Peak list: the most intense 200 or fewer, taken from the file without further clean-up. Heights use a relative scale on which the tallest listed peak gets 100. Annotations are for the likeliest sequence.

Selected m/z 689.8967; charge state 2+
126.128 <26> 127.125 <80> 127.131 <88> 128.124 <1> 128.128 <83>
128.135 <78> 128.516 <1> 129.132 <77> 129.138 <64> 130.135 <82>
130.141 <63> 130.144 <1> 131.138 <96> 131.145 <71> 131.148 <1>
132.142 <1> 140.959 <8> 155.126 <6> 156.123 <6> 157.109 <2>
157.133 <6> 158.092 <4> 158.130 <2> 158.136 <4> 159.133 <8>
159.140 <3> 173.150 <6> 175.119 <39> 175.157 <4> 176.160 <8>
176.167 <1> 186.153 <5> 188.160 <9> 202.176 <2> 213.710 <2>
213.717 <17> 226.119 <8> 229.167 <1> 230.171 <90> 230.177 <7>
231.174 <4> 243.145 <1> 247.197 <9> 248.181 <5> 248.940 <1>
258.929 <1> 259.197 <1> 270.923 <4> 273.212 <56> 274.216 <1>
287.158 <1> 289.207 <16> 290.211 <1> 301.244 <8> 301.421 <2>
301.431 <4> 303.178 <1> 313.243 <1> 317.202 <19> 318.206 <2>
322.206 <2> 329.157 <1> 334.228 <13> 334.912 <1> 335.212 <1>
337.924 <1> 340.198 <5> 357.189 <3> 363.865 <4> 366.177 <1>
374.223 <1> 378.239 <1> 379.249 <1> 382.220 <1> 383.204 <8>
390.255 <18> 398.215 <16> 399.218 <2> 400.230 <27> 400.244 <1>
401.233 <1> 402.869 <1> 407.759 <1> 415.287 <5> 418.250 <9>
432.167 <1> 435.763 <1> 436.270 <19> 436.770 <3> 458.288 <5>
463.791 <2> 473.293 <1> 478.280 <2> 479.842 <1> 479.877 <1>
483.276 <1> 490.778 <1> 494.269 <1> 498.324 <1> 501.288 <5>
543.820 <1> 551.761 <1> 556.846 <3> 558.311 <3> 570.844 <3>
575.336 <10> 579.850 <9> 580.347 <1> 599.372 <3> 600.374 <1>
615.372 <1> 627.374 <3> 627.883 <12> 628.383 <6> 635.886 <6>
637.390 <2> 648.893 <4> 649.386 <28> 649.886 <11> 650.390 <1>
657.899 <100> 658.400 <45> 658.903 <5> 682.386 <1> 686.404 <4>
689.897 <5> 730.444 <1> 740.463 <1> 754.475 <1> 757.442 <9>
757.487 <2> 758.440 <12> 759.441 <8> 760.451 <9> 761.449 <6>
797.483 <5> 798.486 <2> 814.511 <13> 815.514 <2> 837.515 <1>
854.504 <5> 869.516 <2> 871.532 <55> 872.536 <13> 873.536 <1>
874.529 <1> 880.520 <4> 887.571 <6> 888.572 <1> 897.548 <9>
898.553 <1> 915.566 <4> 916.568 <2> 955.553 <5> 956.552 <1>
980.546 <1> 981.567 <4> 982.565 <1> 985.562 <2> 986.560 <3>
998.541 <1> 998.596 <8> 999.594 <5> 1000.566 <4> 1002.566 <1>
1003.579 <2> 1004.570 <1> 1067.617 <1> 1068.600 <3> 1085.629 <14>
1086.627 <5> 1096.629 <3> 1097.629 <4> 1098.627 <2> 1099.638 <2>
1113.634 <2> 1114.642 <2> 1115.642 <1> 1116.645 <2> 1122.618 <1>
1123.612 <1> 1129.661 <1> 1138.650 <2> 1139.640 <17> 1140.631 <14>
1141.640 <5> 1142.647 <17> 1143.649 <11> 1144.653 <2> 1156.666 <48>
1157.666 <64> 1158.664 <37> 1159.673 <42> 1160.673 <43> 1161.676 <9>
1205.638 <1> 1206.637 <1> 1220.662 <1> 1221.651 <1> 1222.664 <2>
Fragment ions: y1 +R 175.119, y2 +Q 303.178, y3 +P 400.230, y4 +K[+229.1629] 757.487, y4 2+ 379.249, y5 +G 814.511, y5 2+ 407.759, b1 +[+229.1629]-S 317.202, b2 +T 418.250, y1-H2O 157.109, y1-NH3 158.092, y3-H2O 382.220, y3-NH3 383.204, y4-NH3 740.463, y5-NH3 797.483, y6-CH4SO 897.548, y7-CH4SO 998.596, b2-H2O 400.244, b3-CH4SO 501.288, b4-CH4SO 558.311, b5-CH4SO 915.566, a1 289.207, a2 390.255, p-CH4SO 2+ 657.899, p 2+ 689.897, cleaved tag 230.171, reporter ion 126.128, reporter ion 127.125, reporter ion 127.131, reporter ion 128.124, reporter ion 128.128, reporter ion 128.135, reporter ion 129.132, reporter ion 129.138, reporter ion 130.135, reporter ion 130.141, reporter ion 130.144, reporter ion 131.138, reporter ion 131.145, reporter ion 131.148, reporter ion isotope 132.142, cleaved tag isotope 231.174, a1 isotope 290.211, b1 isotope 318.206, y3 isotope 401.233, p-CH4SO 2+ isotope 658.400, p-CH4SO 2+ 2nd isotope 658.903, y5-NH3 isotope 798.486, y5 isotope 815.514, y6-CH4SO isotope 898.553, b5-CH4SO isotope 916.568, y7-CH4SO isotope 999.594
First choice: [+229.1629]-STM[+15.9949]GK[+229.1629]PQR [fairly high]
Mods: a TMT 6/10/11-plex tag on the N-terminus, oxidation on M3 and a TMT 6/10/11-plex tag on K5
Chemical formula: C52[13C]8H105N15[15N]2O17S
Monoisotopic mass: 1377.7804 Da
Precursor error: -1.1 ppm
Matched intensity: 57%
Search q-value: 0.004
Protein: Large ribosomal subunit protein uL1 (Rpl10a, P53026)
Protein positions: 208-215
Observed mass: 1377.779 Da

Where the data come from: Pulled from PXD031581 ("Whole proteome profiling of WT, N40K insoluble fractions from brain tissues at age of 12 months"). The sample was sourced from Mus musculus. Digested with trypsin. Which instrument and fragmentation? Q Exactive HF and HCD.